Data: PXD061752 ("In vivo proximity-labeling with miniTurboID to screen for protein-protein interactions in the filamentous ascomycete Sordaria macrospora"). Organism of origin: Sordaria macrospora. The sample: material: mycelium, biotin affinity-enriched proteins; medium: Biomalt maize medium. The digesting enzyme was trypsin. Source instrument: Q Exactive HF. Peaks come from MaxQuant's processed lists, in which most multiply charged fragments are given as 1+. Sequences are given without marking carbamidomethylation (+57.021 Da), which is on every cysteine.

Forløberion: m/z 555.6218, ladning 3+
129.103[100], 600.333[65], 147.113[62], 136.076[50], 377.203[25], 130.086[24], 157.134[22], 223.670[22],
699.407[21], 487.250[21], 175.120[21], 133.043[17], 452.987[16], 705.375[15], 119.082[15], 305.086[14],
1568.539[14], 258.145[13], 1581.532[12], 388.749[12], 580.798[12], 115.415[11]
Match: KATGEIVTCNTITEK
Confidence in the match: 0.90
PTMs: only the fixed ones | Chemical formula: C69H121N19O26S | Theoretical neutral mass: 1663.8451 Da | Mass error: -0.9 ppm | Source protein: 60S ribosomal protein L20 (SMACR_04642, A0A8S8ZD50) | Protein positions: 27-41 | Taxon: Sordaria macrospora | Measured neutral mass: 1663.844 Da | Residues whose order the peaks leave open: K1-E5, T8-C9, N10-I12, T13-E14
Peak identities: 129.103 [y1-18] | 600.333 [b6] | 147.113 [y1] | 377.203 [y3] | 130.086 [y1-17] | 699.407 [b7] | 487.250 [b5] | 133.043 [imm(C(cam))] | 705.375 [y6] | 258.145 [y2-18] | 580.798 [y10-18^2+]